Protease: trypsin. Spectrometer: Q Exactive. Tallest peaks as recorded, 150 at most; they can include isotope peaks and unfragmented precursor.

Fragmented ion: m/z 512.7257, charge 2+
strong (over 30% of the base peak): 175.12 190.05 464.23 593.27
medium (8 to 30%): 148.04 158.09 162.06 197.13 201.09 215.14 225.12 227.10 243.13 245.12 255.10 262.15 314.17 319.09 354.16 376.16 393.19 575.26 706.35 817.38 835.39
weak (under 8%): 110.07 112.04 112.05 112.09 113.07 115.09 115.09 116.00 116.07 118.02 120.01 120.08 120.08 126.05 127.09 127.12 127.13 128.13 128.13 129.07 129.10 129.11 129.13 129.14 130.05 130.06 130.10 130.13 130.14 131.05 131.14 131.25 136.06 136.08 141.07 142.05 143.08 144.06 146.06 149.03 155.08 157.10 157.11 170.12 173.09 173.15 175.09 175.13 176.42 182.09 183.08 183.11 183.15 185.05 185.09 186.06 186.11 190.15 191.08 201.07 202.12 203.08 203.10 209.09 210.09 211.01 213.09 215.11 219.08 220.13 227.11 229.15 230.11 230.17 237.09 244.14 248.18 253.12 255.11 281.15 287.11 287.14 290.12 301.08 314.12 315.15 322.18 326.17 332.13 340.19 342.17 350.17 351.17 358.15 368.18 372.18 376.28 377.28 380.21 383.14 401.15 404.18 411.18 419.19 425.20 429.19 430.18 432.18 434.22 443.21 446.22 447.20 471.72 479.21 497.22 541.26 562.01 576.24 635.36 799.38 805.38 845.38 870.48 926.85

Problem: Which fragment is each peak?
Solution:
m/z 190.05: b1
m/z 464.23: y4
m/z 593.27: y5
m/z 175.12: y1
m/z 245.12: y2-17
m/z 215.14: internal EL-28
m/z 835.39: y7
m/z 706.35: y6
m/z 255.10: b2-64
m/z 158.09: y1-17
m/z 201.09: internal EA
m/z 243.13: internal EL
m/z 262.15: y2
m/z 225.12: internal EL-18
m/z 162.06: a1
m/z 376.16: y3-17
m/z 354.16: internal ELE-18
m/z 575.26: y5-18
m/z 817.38: y7-18
m/z 393.19: y3
m/z 314.17: internal LEA
m/z 319.09: b2
m/z 372.18: internal ELE
m/z 219.08: internal MS
m/z 112.09: imm. R-17
m/z 173.09: internal EA-28
m/z 175.09: internal AM-28
m/z 443.21: internal ELEA
m/z 183.08: internal EA-18
m/z 446.22: y4-18
m/z 314.12: internal EAM-18
m/z 447.20: y4-17
m/z 128.13: tag reporter
m/z 203.08: internal AM
m/z 130.14: tag reporter
m/z 576.24: y5-17
m/z 191.08: internal MS-28
m/z 368.18: b3-64
m/z 127.12: tag reporter
m/z 244.14: y2-18
m/z 131.14: tag reporter
m/z 332.13: internal EAM
m/z 290.12: internal AMS
m/z 127.13: tag reporter
m/z 157.11: y1-18
m/z 130.13: tag reporter
m/z 128.13: tag reporter
m/z 129.14: tag reporter
m/z 129.11: imm. R
m/z 432.18: b3
m/z 129.13: tag reporter
m/z 404.18: a3
m/z 301.08: b2-18
m/z 497.22: b4-64
m/z 201.07: internal MS-18

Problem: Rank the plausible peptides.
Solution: [Acetyl]-M[Oxidation]ELEAMSR
Assignment confidence: 99%